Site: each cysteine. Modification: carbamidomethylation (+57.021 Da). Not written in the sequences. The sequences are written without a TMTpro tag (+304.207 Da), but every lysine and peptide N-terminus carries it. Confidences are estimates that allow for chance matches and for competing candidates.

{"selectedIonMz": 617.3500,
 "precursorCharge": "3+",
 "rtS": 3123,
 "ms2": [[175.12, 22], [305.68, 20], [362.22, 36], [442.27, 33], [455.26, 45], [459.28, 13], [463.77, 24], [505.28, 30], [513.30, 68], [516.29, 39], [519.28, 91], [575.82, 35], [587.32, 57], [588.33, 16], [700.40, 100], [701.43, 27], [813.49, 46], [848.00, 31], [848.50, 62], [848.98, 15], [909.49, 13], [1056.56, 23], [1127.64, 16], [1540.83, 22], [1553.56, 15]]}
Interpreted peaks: 175.12 y1+ +R; 459.28 y4+ +NAV; 516.29 y5+ +G; 587.32 y6+ +A; 700.40 y7+ +L; 813.49 y8+ +I; 1056.56 y10+ +DQ; 1127.64 y11+ +A; 442.27 b1+ +H; 513.30 b2+ +A; 305.68 b3++ +P; 362.22 b4++ +L; 909.49 b6+ +AD; 455.26 b6++; 519.28 b7++ +Q; 575.82 b8++ +I
First choice: HAPLADQILAGNAVR
Estimated confidence: 99%
Chemical formula: C75[13C]7H137N23[15N]2O23; Monoisotopic mass: 1849.0495 Da; Intensity explained: 73%; Backbone bonds with an ion: 12 of 14; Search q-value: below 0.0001; From protein: Bystin (BYSL, Q13895); Protein's organism: Homo sapiens; Measured neutral mass: 1849.028 Da

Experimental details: The study covers Homo sapiens and Bos taurus. Sample conditions: strain: Expi293; material: cell line tryptic peptides; treatment: Tris quench. The proteins had been digested by trypsin. Acquisition details: instrument Orbitrap Ascend, fragmentation HCD.